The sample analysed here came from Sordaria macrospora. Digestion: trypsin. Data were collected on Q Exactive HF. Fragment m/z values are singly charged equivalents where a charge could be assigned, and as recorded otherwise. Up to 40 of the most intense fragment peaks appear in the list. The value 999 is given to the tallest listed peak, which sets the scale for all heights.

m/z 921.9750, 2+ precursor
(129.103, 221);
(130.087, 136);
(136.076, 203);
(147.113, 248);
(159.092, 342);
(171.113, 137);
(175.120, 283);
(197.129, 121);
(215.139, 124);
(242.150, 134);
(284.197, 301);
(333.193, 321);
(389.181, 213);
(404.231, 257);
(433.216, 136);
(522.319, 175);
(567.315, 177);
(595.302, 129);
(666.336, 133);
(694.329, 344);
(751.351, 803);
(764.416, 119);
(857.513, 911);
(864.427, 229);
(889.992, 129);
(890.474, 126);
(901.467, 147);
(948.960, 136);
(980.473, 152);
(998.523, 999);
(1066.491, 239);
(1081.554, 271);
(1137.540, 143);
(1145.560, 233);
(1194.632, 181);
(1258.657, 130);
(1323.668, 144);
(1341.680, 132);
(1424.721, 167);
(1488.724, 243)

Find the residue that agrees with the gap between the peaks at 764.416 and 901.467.
A gap of 137.051 fits histidine (H), residue mass 137.059.

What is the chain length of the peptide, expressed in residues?
16 residues long.

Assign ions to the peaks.
mz,ion
147.11,y1
333.19,y2
404.23,y3
764.42,y6
901.47,y7
998.52,y8
1145.56,y9
1488.72,y12
171.11,b2
284.20,b3
129.10,y1-H2O
130.09,y1-NH3
1081.55,y9-CH4SO
567.32,b6-H2O
889.99,precursor-CH4SO++
242.15,internal GLA
595.30,internal PHFNV
666.34,internal PHFNVA
159.09,imm(W)

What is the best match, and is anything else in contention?
LGLATELM(+15.99)PHFNVAWK
Certainty: 99%